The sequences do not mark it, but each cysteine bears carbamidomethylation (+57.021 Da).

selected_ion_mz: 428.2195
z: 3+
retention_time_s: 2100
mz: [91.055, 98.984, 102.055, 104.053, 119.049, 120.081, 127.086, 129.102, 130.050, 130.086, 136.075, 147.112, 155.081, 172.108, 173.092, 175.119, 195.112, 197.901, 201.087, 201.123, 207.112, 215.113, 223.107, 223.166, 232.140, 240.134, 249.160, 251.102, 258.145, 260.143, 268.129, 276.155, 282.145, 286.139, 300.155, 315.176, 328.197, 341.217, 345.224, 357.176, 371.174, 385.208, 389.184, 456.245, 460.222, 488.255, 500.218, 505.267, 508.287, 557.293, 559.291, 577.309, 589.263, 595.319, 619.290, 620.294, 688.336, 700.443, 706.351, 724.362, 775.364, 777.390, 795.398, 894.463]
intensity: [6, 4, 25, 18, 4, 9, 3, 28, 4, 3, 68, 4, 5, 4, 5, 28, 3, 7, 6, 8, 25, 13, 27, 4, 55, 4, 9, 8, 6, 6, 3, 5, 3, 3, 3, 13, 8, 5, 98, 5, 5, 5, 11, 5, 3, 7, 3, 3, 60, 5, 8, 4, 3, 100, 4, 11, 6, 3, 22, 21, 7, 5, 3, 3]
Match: MKEVAESYLGR, firm, 99%
Mods: none
Chemical formula: C55H91N15O18S
Calculated mass: 1281.6387 Da
Cleavages seen: 9 of 10
Observed mass: 1281.637 Da
Fragment annotation: y1 at 175.119, y2 at 232.140, y3 at 345.224, y4 at 508.287, y5 at 595.319, y6 at 724.362, y7 at 795.398, y8 at 894.463, b2 at 260.143, b3 at 389.184, b4 at 488.255, b5 at 559.291, b6 at 688.336, b7 at 775.364, y2-NH3 at 215.113, y3-NH3 at 328.197, y5-H2O at 577.309, y6-H2O at 706.351, y7-H2O at 777.390, b3-H2O at 371.174, int AE-CO at 173.092, int AE at 201.087, int SY-CO at 223.107, int KE-H2O at 240.134, int SY at 251.102, int KE at 258.145, int EVA-H2O at 282.145, int EVA at 300.155, Imm-E at 102.055, Imm-M at 104.053, Imm-Y at 136.075

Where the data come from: The sample was prepared from Schistosoma mansoni. Sample conditions: material: esophageal fragment of adult worm; time: adult, 45 days after mouse infection. Digestion enzyme: trypsin. For these measurements the instrument was Q Exactive HF.